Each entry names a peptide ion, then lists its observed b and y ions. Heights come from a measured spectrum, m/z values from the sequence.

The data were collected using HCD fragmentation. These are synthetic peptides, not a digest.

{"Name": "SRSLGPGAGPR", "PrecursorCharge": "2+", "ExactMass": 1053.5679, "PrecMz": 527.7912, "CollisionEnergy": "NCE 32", "mz_array": [175.119, 244.140, 272.172, 277.656, 306.167, 328.180, 329.193, 331.172, 363.698, 392.209, 400.230, 440.735, 444.257, 457.252, 484.275, 501.278, 554.305, 598.331, 611.326, 655.352, 724.410, 726.389, 783.411, 811.442, 880.464], "intensity_array": [15, 31, 6, 4, 4, 1, 10, 14, 2, 4, 4, 1, 10, 4, 10, 22, 45, 2, 76, 13, 31, 37, 44, 100, 9], "annotation": ["y1+", "b2+", "y2+", "y6++", "y7++", "b7++", "y3+", "b3+", "b8++", "b9++", "y4+", "b10++", "b4+", "y5+", "y10++", "b5+", "y6+", "b6+", "y7+", "b7+", "y8+", "b8+", "b9+", "y9+", "b10+"]}

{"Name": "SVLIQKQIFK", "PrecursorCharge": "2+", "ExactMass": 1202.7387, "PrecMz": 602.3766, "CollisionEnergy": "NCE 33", "mz_array": [147.113, 187.108, 294.181, 300.192, 396.242, 407.265, 413.276, 452.784, 509.326, 535.324, 558.861, 663.419, 791.477, 797.488, 904.561, 910.572, 1017.646], "intensity_array": [41, 100, 38, 83, 6, 13, 7, 22, 53, 31, 6, 45, 97, 22, 82, 6, 79], "annotation": ["y1+", "b2+", "y2+", "b3+", "y6++", "y3+", "b4+", "y7++", "y8++", "y4+", "y9++", "y5+", "y6+", "b7+", "y7+", "b8+", "y8+"]}

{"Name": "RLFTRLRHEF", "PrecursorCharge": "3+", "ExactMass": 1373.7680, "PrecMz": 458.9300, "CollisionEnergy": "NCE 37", "mz_array": [166.086, 270.192, 337.708, 394.250, 417.261, 432.188, 472.301, 479.764, 518.309, 540.831, 553.299, 588.289, 605.352, 609.841, 674.410, 701.373, 787.494], "intensity_array": [44, 15, 17, 4, 14, 14, 27, 12, 100, 3, 18, 8, 2, 33, 3, 14, 9], "annotation": ["y1+", "b2+", "b5++", "b6++", "b3+", "y3+", "b7++", "y7++", "b4+", "b8++", "y8++", "y4+", "b9++", "y9++", "b5+", "y5+", "b6+"]}

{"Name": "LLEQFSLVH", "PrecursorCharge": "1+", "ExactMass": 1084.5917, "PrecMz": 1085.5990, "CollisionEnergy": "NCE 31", "mz_array": [156.077, 227.175, 255.145, 356.218, 368.229, 455.261, 484.277, 602.330, 631.345, 718.377, 831.461, 859.431, 930.529], "intensity_array": [100, 33, 53, 28, 42, 51, 32, 43, 27, 55, 38, 24, 27], "annotation": ["y1+", "b2+", "y2+", "b3+", "y3+", "y4+", "b4+", "y5+", "b5+", "b6+", "b7+", "y7+", "b8+"]}

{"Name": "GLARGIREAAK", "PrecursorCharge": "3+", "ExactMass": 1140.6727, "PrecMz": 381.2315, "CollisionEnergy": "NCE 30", "mz_array": [147.113, 171.113, 218.150, 289.187, 362.732, 398.251, 427.254, 455.272, 462.772, 486.291, 498.291, 744.436, 924.537], "intensity_array": [30, 11, 4, 4, 11, 4, 37, 2, 78, 20, 100, 2, 4], "annotation": ["y1+", "b2+", "y2+", "y3+", "b7++", "b4+", "b8++", "b5+", "b9++", "y9++", "b10++", "y7+", "b9+"]}

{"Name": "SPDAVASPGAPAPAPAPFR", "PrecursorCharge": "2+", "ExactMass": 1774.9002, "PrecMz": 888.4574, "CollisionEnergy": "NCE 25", "mz_array": [300.119, 371.156, 419.240, 470.225, 541.262, 574.814, 587.330, 618.330, 628.294, 755.420, 853.405, 923.510, 994.547, 1021.495, 1051.568, 1148.621, 1189.585, 1235.653, 1306.690, 1405.759], "intensity_array": [6, 19, 6, 28, 20, 6, 9, 3, 26, 10, 14, 38, 3, 6, 6, 100, 3, 43, 51, 9], "annotation": ["b3+", "b4+", "y3+", "b5+", "b6+", "y12++", "y5+", "y13++", "b7+", "y7+", "b10+", "y9+", "y10+", "b12+", "y11+", "y12+", "b14+", "y13+", "y14+", "y15+"]}

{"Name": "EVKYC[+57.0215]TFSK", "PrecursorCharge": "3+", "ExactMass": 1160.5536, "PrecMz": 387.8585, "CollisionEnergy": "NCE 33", "mz_array": [147.113, 191.110, 234.145, 381.213, 467.229, 482.261, 642.292, 805.355], "intensity_array": [41, 3, 100, 44, 5, 21, 7, 7], "annotation": ["y1+", "y3++", "y2+", "y3+", "y7++", "y4+", "y5+", "y6+"]}

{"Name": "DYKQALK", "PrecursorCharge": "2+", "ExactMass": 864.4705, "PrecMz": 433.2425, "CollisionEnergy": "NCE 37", "mz_array": [147.113, 230.150, 260.197, 268.129, 279.098, 294.197, 331.234, 375.729, 407.193, 459.293, 535.251, 587.388, 606.288, 719.372, 750.451], "intensity_array": [100, 1, 35, 2, 7, 7, 42, 18, 6, 48, 20, 70, 21, 2, 5], "annotation": ["y1+", "y4++", "y2+", "b4++", "b2+", "y5++", "y3+", "y6++", "b3+", "y4+", "b4+", "y5+", "b5+", "b6+", "y6+"]}

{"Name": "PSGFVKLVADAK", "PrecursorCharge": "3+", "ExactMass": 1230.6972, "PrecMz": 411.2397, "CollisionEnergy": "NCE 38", "mz_array": [147.113, 185.092, 218.150, 242.114, 333.177, 365.218, 372.734, 389.182, 404.214, 488.250, 503.282, 616.366, 729.429, 744.461, 843.530], "intensity_array": [50, 17, 100, 33, 21, 2, 1, 37, 33, 9, 23, 16, 1, 8, 2], "annotation": ["y1+", "b2+", "y2+", "b3+", "y3+", "b7++", "y7++", "b4+", "y4+", "b5+", "y5+", "y6+", "b7+", "y7+", "y8+"]}

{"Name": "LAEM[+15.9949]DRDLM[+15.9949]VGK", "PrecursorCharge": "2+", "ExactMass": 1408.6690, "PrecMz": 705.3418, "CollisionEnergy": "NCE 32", "mz_array": [147.113, 185.128, 204.134, 303.203, 314.171, 424.184, 450.238, 480.726, 548.760, 554.244, 563.322, 613.281, 648.800, 834.450, 847.361, 960.445, 1107.481, 1206.549, 1225.555, 1263.571], "intensity_array": [47, 28, 100, 47, 5, 5, 10, 16, 9, 23, 12, 9, 13, 10, 28, 20, 29, 15, 4, 15], "annotation": ["y1+", "b2+", "y2+", "y3+", "b3+", "b7++", "y4+", "b8++", "y9++", "b9++", "y5+", "y10++", "y11++", "y7+", "b7+", "b8+", "b9+", "b10+", "y10+", "b11+"]}

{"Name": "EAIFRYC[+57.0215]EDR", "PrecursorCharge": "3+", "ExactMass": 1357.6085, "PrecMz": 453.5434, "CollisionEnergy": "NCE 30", "mz_array": [175.119, 201.087, 290.146, 419.188, 449.695, 523.230, 579.219, 579.772, 615.290, 742.282], "intensity_array": [12, 2, 9, 4, 28, 100, 4, 30, 6, 7], "annotation": ["y1+", "b2+", "y2+", "y3+", "y6++", "y7++", "y4+", "y8++", "y9++", "y5+"]}

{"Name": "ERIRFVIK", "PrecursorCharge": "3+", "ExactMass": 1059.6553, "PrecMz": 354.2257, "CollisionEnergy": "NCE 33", "mz_array": [147.113, 260.197, 278.172, 286.151, 351.706, 399.235, 401.240, 457.782, 555.336, 702.405, 801.473], "intensity_array": [29, 6, 100, 8, 73, 2, 65, 11, 3, 5, 8], "annotation": ["y1+", "y2+", "b4++", "b2+", "b5++", "b3+", "b6++", "b7++", "b4+", "b5+", "b6+"]}